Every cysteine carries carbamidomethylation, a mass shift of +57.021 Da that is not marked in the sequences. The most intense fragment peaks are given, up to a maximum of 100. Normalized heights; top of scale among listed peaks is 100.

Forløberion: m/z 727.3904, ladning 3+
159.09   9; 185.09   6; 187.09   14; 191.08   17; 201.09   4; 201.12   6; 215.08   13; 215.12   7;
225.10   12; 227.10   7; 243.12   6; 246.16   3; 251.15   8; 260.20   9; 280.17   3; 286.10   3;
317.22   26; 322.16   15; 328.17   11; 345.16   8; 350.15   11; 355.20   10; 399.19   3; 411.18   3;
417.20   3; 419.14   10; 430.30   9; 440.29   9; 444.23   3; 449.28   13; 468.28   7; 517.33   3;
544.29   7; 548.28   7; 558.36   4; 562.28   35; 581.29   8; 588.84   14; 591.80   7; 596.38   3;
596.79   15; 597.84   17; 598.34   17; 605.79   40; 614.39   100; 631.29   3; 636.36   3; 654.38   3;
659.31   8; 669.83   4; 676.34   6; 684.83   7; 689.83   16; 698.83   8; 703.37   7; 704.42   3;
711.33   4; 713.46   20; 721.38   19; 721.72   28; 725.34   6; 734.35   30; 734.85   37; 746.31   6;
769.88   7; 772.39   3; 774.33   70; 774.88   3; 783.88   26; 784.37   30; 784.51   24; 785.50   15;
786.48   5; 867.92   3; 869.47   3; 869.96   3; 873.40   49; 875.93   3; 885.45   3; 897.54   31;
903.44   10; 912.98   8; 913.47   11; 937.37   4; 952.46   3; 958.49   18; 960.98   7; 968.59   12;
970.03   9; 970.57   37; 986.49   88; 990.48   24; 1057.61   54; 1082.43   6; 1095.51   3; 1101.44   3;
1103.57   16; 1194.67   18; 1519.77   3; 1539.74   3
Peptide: LSFIGTPYWM[Oxidation]APEVAAVALK (0.90)
Modified residues: oxidation on M10; Formula: C104H158N22O27S; Theoretical neutral mass: 2179.1387 Da; Matched intensity: 10%; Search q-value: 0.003; Protein's organism: Mus musculus; Precursor neutral mass: 2179.149 Da; Stretches of unproven order: L1-S2, F3-M10, P12-A16, V17-A18, L19-K20
Matched peaks: 159.09 immonium W, 201.12 b2, 260.20 y2, 430.30 y4, 449.28 y9^2, 721.38 prec-18^3, 721.72 prec-17^3, 897.54 y9, 968.59 y10

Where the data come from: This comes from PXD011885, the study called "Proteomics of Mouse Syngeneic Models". The origin of the sample is Mus musculus. The sample: strain: A20; tumor type: B cell lymphoma; extract: membrane-enriched fraction. The digestion used trypsin. The instrument in this experiment was Q Exactive; ions were fragmented by HCD.